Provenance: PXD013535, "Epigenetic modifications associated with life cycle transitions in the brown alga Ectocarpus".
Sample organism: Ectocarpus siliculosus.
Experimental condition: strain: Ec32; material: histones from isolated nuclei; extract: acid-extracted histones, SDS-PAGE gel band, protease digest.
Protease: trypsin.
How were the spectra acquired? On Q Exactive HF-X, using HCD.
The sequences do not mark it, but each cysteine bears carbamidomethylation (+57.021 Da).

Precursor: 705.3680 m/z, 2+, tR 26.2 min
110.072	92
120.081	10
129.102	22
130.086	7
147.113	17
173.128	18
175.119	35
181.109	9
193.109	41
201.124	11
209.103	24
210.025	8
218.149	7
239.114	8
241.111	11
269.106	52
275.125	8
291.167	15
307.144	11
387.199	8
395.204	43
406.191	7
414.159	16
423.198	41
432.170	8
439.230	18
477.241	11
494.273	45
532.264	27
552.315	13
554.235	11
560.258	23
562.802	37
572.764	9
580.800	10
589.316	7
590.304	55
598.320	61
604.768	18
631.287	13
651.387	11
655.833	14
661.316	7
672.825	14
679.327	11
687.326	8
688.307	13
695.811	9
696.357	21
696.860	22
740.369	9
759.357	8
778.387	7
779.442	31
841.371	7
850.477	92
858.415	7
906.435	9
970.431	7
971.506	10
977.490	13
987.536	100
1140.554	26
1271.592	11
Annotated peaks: 175.119 (y1), 439.230 (y3), 552.315 (y4), 651.387 (y5), 779.442 (y6), 850.477 (y7), 987.536 (y8), 494.273 (y8^2), 562.802 (y9^2), 598.320 (y10^2), 655.833 (y11^2), 423.198 (b4), 560.258 (b5), 759.357 (b7), 858.415 (b8), 971.506 (b9), 589.316 (y10-H2O^2), 307.144 (b6-H2O^2), 395.204 (a4), 532.264 (a5), 696.357 (precursor-H2O^2), 696.860 (precursor-NH3^2), 181.109 (internal AH-CO), 209.103 (internal AH), 275.125 (internal HH), 110.072 (imm(H))
Call: VDAHHAQVIYTR
Confidence: very strong, 99%
Chemical formula: C62H96N20O18 | Monoisotopic mass: 1408.7211 Da | Intensity explained: 60% | Bond coverage: 10 of 11 | From protein: 40S ribosomal protein S25 (Esi_0090_0028, D8LTW6) | Precursor neutral mass: 1408.721 Da | Order taken from the database: Y10-T11